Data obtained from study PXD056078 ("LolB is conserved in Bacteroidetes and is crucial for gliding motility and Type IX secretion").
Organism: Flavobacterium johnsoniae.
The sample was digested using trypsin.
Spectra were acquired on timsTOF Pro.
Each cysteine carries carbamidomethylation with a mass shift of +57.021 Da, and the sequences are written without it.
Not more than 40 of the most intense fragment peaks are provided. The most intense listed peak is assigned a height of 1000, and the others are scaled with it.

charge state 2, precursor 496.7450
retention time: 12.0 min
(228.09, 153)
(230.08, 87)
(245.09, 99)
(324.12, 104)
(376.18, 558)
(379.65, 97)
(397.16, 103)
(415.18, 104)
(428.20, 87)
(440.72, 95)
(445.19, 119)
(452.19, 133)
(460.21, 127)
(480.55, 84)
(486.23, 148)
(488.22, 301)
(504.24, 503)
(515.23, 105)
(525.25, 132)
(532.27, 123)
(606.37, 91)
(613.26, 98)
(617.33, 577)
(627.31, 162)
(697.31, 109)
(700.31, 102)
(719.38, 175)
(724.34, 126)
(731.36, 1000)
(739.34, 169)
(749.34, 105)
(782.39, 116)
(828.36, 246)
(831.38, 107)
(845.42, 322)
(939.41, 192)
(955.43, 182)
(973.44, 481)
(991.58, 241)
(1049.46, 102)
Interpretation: FNNIQNDK (confident, 99%)
Modified residues: none | Precursor error: +3.2 ppm | Backbone bonds with an ion: 5 of 7 | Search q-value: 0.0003 | Protein: Outer membrane receptor proteins, mostly Fe transport (SAMN05444388_101457, A0A1M5GKQ4) | Measured neutral mass: 991.475 Da | Residues the ladder does not order: N6-K8
Fragment ions:
y3: 376.18
y4: 504.24
y5: 617.33
y6: 731.36
y7: 845.42
y4-H2O: 486.23
b2-NH3: 245.09
b7-H2O: 828.36
int(ND): 230.08